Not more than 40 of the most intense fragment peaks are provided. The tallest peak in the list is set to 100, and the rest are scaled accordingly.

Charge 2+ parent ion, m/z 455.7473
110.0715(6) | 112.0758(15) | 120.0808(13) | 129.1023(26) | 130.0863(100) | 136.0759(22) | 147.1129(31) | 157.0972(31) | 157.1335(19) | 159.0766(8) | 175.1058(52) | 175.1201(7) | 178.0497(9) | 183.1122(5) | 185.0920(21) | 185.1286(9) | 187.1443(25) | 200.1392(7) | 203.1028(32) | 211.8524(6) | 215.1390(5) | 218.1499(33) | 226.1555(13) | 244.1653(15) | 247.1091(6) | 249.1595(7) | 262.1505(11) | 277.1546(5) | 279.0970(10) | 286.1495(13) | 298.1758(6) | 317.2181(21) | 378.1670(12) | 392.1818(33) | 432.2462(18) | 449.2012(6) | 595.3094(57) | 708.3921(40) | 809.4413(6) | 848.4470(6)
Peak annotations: 129.1023 [y1-H2O] | 130.0863 [y1-NH3] | 136.0759 [imm Y] | 147.1129 [y1] | 175.1058 [a2] | 185.0920 [b2-H2O] | 187.1443 [internal TI-CO] | 200.1392 [y2-H2O] | 203.1028 [b2] | 215.1390 [internal TI] | 218.1499 [y2] | 249.1595 [internal IY-CO] | 277.1546 [internal IY] | 279.0970 [internal YD] | 298.1758 [b3-H2O] | 317.2181 [y3] | 378.1670 [internal YDV] | 392.1818 [internal IYD] | 432.2462 [y4] | 449.2012 [internal YDVA] | 595.3094 [y5] | 708.3921 [y6] | 809.4413 [y7]
Suggested sequence: TTIYDVAK
How sure: firm
Modified residues: none
Formula: C41H67N9O14
Explained intensity: 75%
Cleavages seen: 7 of 7
Organism: Bacillus subtilis
Precursor neutral mass: 909.480 Da
Residues whose order the peaks leave open: none

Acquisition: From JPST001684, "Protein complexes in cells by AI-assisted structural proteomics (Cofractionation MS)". The material is from Bacillus subtilis subsp. subtilis str. 168. Sample details: strain: 168. The enzyme used for digestion was trypsin. Data acquired on Q Exactive.